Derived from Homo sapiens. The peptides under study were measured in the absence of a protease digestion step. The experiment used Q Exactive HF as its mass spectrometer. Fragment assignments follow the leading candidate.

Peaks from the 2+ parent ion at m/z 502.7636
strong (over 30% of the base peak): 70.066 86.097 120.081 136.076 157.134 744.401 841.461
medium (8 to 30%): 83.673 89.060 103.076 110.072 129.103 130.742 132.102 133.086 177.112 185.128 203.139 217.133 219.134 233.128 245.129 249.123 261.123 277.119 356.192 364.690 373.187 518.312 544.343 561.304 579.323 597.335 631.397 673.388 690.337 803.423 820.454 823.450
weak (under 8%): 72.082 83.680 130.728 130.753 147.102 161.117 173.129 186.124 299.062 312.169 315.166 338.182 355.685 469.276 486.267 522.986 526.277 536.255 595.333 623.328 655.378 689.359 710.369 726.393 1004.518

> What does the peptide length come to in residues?
8 amino acid residues.

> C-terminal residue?
That is leucine or isoleucine (L/I).

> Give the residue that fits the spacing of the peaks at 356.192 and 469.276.
Delta = 113.084; match: leucine or isoleucine (L/I) (residue mass 113.084).

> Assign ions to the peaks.
132.102: y1 +I
219.134: y2 +S
356.192: y3 +H
469.276: y4 +I
597.335: y5 +Q
744.401: y6 +F
841.461: y7 +P
261.123: b2 +YP
536.255: b4 +FQ
338.182: y3-18
579.323: y5-18
726.393: y6-18
823.450: y7-18
233.128: a2
1004.518: p
217.133: internal PF-28
245.129: internal PF
373.187: internal PFQ
486.267: internal PFQI
526.277: internal FQIH
623.328: internal PFQIH
70.066: imm P
86.097: imm L/I
110.072: imm H
120.081: imm F
136.076: imm Y

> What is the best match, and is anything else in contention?
YPFQIHSI (confident)

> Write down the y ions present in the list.
y1, y2, y3, y4, y5, y6 and y7.

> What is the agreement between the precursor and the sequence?
The theoretical m/z is 502.7636, which gives an error of -0.1 ppm.